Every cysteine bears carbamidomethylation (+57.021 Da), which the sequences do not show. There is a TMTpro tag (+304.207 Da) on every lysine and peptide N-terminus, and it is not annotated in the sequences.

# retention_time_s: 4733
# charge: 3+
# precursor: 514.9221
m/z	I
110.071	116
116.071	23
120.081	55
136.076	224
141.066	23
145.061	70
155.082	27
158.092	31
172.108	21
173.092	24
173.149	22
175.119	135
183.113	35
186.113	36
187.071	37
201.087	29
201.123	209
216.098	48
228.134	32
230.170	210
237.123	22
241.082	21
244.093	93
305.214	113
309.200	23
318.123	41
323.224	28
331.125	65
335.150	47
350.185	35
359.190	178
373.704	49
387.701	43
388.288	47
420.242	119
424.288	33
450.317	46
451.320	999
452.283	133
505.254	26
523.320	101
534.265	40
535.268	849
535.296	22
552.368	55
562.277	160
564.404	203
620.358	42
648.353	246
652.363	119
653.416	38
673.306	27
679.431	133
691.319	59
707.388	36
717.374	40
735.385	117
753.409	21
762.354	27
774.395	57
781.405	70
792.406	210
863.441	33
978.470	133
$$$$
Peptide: FAEEAEGGLCR (0.99)
Modified residues: only the fixed ones | Elemental formula: C59[13C]7H104N16[15N]2O22S | Calculated monoisotopic mass: 1541.7469 Da | Precursor error: -1.6 ppm | Cleavages seen: 9 of 10 | Source protein: Striated muscle preferentially expressed protein kinase (SPEG, Q15772) | Location: 916-926 | Observed mass: 1541.744 Da | Order not shown by the fragments: G8-L9
Peak identities: Imm-F at 120.081, y1-NH3 at 158.092, y1 at 175.119, tag ion at 305.214, y2-NH3 at 318.123, y2 at 335.150, a1 at 424.288, b1 at 452.283, y4 at 505.254, b2 at 523.320, y5 at 562.277, b3 at 652.363, y6-H2O at 673.306, y6 at 691.319, a4 at 753.409, y7 at 762.354, b4 at 781.405

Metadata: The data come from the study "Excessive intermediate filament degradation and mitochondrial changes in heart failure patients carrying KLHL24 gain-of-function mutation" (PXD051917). Sample source (organism): Homo sapiens. Peptides were generated by digestion with trypsin. Run on Orbitrap Exploris 480, fragmented with HCD.